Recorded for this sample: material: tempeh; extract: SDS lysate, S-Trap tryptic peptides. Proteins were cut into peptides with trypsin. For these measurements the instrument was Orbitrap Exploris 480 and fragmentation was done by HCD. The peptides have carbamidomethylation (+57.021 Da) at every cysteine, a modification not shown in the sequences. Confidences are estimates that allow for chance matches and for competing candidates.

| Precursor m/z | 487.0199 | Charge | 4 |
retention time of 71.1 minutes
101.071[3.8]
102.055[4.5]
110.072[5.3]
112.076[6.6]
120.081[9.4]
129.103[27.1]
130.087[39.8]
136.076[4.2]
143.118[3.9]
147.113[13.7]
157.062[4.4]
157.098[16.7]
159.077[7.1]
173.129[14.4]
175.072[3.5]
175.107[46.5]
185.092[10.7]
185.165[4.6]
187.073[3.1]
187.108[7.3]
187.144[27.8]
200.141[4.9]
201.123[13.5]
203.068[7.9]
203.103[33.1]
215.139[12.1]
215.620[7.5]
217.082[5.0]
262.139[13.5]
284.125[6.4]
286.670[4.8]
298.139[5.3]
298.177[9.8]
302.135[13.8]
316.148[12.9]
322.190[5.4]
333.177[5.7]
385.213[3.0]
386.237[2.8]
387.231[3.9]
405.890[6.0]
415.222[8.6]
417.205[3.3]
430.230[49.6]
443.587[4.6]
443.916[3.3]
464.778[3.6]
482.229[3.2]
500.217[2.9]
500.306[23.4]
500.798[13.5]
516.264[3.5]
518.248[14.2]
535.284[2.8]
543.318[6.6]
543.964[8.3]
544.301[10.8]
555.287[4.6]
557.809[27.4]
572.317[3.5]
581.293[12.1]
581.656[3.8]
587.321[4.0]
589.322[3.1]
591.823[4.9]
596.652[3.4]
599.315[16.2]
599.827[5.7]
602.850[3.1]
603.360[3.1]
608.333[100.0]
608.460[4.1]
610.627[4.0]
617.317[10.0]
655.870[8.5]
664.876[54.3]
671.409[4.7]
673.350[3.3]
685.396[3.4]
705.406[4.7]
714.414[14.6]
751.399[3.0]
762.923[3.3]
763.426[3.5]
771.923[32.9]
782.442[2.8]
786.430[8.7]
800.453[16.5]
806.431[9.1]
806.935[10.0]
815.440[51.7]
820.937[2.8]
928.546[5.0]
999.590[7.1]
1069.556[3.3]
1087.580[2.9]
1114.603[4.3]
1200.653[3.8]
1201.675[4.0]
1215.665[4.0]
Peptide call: TTLSDVLTDAKEKLPADK (confident)
Monoisotopic mass: 1944.0415 Da
Bonds covered: 16 of 17
Precursor neutral mass: 1944.050 Da
Residues the ladder does not order: none
Fragment assignments: 608.333 y11++, 664.876 y12++, 815.440 y15++, 430.230 y4, 175.107 a2, 130.087 y1-NH3, 203.103 b2, 771.923 y14++, 187.144 internal-TL-CO, 557.809 y10++, 129.103 y1-H2O, 800.453 y7, 714.414 y13++, 173.129 internal-LS-CO, 518.248 b5, 302.135 internal-SDV, 147.113 y1, 201.123 internal-LS, 262.139 y2, 316.148 y3-NH3, 215.139 internal-TL, 544.301 y15+++ isotope, 185.092 b2-H2O, 617.317 b6, 806.935 b15++, 298.177 b3-H2O, 806.431 y15-H2O++, 415.222 internal-LSDV, 655.870 y12-H2O++, 543.964 y15+++, 203.068 internal-SD, 215.620 y4++, 159.077 internal-DA-CO, 999.590 y9, 543.318 y5, 284.125 internal-PAD, 405.890 y11+++, 599.827 y11-NH3++, 333.177 y3, 928.546 y8, 217.082 internal-TD, 200.141 internal-AK, 705.406 y13-H2O++, 671.409 y6, 443.587 y12+++, 102.055 E immonium, 1114.603 y10, 1215.665 y11, 581.656 y16+++, 464.778 y8++, 763.426 y14-H2O++ isotope, 175.072 internal-SD-CO, 762.923 y14-H2O++, 589.322 a6, 187.073 internal-DA, 385.213 b4-H2O, 782.442 y7-H2O